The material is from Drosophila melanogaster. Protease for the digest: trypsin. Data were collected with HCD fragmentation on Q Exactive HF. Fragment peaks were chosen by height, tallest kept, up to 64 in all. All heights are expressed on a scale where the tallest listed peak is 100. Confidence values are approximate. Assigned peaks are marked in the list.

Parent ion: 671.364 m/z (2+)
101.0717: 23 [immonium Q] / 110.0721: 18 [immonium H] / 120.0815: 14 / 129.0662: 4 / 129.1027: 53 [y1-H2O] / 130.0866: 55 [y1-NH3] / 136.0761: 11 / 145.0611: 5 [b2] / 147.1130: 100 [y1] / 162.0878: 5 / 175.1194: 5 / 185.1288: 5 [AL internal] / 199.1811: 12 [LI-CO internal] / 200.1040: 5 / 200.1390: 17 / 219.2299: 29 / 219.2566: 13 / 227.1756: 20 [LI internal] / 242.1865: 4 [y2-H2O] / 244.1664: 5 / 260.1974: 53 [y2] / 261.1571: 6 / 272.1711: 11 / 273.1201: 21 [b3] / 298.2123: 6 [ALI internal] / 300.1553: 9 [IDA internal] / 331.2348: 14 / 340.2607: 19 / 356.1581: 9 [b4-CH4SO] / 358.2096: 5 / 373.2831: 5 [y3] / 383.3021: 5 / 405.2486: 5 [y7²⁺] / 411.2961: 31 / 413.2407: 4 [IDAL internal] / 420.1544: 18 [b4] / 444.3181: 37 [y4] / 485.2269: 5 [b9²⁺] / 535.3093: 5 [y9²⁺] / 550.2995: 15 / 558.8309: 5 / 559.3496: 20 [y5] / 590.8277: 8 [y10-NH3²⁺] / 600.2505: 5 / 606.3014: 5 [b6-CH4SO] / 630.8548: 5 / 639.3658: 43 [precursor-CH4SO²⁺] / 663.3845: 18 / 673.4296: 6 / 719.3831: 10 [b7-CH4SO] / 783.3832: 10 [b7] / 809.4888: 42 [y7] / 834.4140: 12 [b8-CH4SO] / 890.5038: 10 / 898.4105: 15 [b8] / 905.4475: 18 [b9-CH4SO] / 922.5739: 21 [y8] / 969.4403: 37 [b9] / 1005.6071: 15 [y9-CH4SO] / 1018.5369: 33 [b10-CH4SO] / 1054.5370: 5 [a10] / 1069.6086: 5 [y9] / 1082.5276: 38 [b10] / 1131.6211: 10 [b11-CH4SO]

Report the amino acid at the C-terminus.
The residue is lysine (K).

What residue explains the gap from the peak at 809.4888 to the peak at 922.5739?
The gap amounts to 113.0851; the matching residue is leucine or isoleucine (L/I) at residue mass 113.0841.

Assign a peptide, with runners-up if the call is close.
SGQM[+15.9949]LHIDALIK (99%)

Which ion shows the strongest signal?
The ion at m/z 147.1130 is y1, corresponding to the last residue (K), charge 1+.

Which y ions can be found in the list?
y1, y2, y3, y4, y5, y7, y8 and y9.

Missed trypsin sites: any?
None present.

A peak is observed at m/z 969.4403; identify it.
Ion: b9. m/z: 969.4403. Corresponds to the first 9 residues (SGQMLHIDA), charge 1+.